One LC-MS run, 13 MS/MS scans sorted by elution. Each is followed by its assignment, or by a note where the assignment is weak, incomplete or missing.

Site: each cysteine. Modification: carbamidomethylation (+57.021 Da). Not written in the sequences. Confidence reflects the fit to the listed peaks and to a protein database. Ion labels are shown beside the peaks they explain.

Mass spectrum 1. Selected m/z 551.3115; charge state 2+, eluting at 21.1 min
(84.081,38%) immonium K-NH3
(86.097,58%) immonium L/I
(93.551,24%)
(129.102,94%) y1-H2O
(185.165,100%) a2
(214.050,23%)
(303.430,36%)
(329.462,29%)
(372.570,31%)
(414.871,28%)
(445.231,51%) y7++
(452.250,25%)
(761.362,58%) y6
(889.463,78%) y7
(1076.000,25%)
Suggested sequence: LVKDQEEIK, strong, 90%
Error: +0.6 ppm; Intensity explained: 68%; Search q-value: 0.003

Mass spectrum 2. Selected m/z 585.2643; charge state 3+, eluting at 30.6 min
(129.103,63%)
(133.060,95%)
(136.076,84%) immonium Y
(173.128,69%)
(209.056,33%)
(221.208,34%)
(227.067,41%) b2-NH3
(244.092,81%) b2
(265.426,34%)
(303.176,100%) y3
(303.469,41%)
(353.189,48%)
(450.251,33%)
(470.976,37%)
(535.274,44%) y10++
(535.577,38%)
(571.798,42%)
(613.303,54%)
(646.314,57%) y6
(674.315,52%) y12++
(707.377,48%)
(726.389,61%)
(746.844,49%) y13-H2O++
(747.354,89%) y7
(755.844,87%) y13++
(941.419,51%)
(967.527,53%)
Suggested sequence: DQYYDKGHTEVDGAR, strong, 90%
Error: +0.4 ppm; Intensity explained: 45%; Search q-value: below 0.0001

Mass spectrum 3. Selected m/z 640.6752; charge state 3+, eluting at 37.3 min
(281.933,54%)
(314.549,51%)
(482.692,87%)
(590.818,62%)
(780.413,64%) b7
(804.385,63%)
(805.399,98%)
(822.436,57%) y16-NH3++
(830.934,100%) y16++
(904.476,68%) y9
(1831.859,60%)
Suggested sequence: MKVNGIHHVSALTADAQK, weak, 60%; alternatively something else, weak, 40%

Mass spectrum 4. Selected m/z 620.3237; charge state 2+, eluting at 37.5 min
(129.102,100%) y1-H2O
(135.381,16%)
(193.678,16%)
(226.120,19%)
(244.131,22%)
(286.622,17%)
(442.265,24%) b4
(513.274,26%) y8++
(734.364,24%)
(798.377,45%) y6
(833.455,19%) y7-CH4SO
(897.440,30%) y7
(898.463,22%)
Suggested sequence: VDKVNIM(ox)NYK, strong, 90%
Error: -0.0 ppm; Intensity explained: 64%; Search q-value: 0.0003

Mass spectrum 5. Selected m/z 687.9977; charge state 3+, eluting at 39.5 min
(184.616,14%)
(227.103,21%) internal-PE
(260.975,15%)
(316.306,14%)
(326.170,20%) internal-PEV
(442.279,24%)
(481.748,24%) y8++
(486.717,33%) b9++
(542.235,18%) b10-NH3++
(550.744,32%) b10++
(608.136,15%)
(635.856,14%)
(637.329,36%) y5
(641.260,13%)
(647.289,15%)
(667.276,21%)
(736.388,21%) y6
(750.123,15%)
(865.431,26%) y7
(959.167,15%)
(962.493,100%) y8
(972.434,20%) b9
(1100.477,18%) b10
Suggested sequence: GSEHPHQAQQPEVYELRG, strong, 90%
Error: +2.4 ppm; Intensity explained: 68%; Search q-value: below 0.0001

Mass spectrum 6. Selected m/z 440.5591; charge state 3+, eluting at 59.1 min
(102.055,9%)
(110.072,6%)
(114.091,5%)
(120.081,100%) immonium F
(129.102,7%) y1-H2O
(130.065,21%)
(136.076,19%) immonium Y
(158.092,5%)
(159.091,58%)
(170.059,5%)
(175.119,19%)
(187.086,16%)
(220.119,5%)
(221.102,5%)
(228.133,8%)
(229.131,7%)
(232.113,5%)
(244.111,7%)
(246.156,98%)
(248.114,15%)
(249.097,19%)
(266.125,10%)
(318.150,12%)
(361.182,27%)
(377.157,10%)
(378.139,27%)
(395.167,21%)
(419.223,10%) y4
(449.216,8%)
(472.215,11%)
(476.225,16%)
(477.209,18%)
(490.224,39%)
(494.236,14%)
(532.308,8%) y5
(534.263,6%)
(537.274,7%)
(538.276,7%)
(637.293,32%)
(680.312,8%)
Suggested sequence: KYDAFYLGNTK, weak, 60%; alternatively something else, weak, 40%
Probably mixed in: QHEVWFEDAR, 3+, precursor 439.54. Ions: y1 175.119, y2 246.156, b2 266.125, y3 361.182, b3 395.167, y4 490.224, b4 494.236, y5 637.293, b5 680.312

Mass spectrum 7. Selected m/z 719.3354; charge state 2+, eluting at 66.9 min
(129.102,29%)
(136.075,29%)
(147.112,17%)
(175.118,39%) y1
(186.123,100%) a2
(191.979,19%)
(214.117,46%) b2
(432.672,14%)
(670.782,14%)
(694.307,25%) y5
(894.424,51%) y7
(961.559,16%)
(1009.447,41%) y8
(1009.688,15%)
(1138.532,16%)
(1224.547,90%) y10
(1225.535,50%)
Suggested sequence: NVSQDSIEQFDR, strong, 90%
Error: +2.1 ppm; Intensity explained: 64%; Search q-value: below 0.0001

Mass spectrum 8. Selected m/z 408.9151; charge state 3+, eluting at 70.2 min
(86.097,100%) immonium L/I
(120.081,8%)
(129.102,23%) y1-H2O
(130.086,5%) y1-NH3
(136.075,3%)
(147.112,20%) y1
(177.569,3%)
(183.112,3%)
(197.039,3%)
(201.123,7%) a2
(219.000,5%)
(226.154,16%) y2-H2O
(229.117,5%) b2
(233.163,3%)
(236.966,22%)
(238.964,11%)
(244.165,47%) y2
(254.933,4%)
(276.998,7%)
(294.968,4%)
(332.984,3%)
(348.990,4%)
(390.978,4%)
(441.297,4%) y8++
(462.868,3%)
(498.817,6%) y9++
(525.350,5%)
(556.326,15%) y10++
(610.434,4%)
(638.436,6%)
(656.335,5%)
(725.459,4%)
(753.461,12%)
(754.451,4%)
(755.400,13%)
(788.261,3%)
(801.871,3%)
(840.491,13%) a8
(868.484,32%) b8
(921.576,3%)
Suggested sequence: IDDLGRVVIPK, very strong, 99%
Error: -0.2 ppm; Intensity explained: 65%; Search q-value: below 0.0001

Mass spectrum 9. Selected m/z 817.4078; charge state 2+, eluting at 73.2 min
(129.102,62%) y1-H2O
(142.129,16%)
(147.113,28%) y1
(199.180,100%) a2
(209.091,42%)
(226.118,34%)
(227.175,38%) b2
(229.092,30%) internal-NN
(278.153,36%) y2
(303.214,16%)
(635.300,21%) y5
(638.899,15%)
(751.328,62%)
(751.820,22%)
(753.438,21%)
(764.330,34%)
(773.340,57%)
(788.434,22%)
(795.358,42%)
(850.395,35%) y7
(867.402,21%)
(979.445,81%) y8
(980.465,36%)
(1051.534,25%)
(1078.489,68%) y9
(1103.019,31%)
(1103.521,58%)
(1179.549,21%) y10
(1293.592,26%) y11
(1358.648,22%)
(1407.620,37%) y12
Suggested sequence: LINNTVENTDEIMK, very strong, 99%
Error: -1.1 ppm; Intensity explained: 50%; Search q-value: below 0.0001

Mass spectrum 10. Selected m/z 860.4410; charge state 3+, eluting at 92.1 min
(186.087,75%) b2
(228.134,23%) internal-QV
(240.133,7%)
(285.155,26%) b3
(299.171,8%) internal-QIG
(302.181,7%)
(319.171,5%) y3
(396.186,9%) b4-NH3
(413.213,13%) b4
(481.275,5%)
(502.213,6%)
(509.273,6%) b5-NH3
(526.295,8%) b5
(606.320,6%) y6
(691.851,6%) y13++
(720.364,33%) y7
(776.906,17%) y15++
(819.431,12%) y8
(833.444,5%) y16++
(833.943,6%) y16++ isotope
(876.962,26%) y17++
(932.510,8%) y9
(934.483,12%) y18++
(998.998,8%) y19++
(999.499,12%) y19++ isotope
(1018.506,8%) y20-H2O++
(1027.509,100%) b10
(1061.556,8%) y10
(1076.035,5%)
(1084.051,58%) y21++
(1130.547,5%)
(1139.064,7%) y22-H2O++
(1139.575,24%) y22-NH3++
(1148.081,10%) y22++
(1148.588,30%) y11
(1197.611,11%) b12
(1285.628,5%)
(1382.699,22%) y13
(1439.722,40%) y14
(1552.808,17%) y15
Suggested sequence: GQVQIGEDSIIGPHSEIVNSSIGSR, very strong, 99%
Error: +1.0 ppm; Intensity explained: 94%; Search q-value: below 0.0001

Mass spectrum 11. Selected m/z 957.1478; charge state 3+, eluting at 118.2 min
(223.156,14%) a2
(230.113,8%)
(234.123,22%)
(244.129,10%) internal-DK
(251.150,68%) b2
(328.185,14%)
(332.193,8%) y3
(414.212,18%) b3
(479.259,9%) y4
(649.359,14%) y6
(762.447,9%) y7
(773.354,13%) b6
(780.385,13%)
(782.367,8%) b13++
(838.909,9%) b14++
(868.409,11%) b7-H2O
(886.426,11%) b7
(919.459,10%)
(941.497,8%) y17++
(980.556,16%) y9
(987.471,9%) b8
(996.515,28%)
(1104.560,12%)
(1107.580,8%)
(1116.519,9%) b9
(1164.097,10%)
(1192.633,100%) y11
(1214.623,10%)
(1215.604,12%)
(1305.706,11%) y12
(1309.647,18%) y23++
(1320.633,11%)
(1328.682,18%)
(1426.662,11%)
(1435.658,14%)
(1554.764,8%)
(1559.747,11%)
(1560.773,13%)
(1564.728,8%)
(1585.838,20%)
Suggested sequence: LHYEETITEGFDKIPDAFLGLFQGK selected as M+1, strong, 90%
Intensity explained: 59%

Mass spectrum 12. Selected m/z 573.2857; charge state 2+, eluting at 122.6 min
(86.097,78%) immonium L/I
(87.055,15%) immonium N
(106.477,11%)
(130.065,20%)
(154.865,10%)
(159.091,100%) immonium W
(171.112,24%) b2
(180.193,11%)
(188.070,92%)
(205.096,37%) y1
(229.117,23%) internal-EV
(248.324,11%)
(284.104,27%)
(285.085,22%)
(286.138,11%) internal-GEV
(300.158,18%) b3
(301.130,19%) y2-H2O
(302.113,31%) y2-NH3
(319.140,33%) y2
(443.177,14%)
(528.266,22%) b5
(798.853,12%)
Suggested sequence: IGEVELWNW, very strong, 99%
Error: +1.3 ppm; Intensity explained: 64%; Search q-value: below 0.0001

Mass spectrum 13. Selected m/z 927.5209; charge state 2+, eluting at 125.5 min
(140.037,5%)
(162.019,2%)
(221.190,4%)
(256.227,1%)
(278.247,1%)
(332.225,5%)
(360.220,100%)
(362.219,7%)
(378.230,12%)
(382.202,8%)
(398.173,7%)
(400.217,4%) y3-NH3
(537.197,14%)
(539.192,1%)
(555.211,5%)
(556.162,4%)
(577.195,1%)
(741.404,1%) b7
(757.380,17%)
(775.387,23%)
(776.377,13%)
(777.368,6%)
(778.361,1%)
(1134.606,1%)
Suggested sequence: KSESLPVLAELAAQEIR, weak, 60%; alternatively something else, weak, 40%

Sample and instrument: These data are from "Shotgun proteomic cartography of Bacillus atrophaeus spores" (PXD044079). Source species: Bacillus atrophaeus ATCC 9372. The protease here was trypsin. Instrument: Q Exactive HF.